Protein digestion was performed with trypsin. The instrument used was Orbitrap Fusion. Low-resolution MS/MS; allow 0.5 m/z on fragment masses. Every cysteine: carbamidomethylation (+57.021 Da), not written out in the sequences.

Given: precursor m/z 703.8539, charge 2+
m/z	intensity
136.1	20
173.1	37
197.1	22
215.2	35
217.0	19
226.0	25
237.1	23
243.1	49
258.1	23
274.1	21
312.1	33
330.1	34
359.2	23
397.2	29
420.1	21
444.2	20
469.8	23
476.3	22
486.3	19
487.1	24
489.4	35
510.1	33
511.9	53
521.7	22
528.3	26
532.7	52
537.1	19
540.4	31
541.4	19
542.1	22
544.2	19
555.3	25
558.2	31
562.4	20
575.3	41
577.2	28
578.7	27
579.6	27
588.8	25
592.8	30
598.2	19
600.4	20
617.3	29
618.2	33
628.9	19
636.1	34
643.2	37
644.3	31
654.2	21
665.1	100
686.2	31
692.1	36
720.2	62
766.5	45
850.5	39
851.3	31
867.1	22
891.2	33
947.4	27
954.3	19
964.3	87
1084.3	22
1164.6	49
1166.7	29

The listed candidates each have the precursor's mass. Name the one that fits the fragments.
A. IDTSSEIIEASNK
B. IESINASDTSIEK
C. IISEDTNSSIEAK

IESINASDTSIEK (B). Looking at matched b and y ions, we get 1 for A, 8 for B and 3 for C.

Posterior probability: 0.99
Peak assignments: a2 at 215.2, b2 at 243.1, y2-H2O at 258.1, b3-H2O at 312.1, b3 at 330.1, y4 at 476.3, y5 at 577.2, y6 at 692.1, y8 at 850.5, y9-NH3 at 947.4, y9 at 964.3, y11 at 1164.6